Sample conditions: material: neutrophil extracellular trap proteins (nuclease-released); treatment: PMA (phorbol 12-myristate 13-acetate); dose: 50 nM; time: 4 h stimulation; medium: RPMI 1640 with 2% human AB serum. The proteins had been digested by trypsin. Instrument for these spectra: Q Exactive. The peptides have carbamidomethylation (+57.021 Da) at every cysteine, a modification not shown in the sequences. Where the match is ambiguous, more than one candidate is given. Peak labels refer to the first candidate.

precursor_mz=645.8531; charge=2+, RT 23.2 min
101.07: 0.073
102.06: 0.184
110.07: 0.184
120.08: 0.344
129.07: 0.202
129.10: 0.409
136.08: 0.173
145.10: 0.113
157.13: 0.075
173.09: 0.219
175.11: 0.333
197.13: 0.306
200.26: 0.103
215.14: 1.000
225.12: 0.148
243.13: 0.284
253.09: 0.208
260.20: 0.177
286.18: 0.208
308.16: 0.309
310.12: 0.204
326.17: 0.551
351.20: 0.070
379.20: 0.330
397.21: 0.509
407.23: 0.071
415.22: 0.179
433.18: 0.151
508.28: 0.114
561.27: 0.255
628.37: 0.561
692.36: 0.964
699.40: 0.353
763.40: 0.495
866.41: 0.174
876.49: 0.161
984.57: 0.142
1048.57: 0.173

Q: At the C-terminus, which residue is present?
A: Leucine or isoleucine, i.e. L/I.

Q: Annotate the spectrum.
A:
  260.20 y2 +KI
  407.23 y3 +M[Oxidation]
  508.28 y4 +T
  692.36 y6 +PS
  763.40 y7 +A
  876.49 y8 +L
  1048.57 y10 +TA
  243.13 b2 +EI
  415.22 b4 +TA
  628.37 y6-CH4SO
  699.40 y7-CH4SO
  984.57 y10-CH4SO
  225.12 b2-H2O
  326.17 b3-H2O
  397.21 b4-H2O
  102.06 a1
  215.14 a2
  145.10 TA-CO internal
  173.09 TA internal
  286.18 ITA internal
  433.18 PSTM[Oxidation] internal
  561.27 PSTM[Oxidation]K internal

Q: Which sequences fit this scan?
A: EITALAPSTM[Oxidation]KI (0.99)

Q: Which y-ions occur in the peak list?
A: y2, y3, y4, y6, y7, y8 and y10.

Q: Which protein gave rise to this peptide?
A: Actin, cytoplasmic 2 (ACTG1, P63261), residues 316 to 327 (not unique: other genes encoding it, 5).

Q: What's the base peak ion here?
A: The signal at m/z 215.14 corresponds to a2, namely the first 2 residues (EI), charge 1+, minus CO.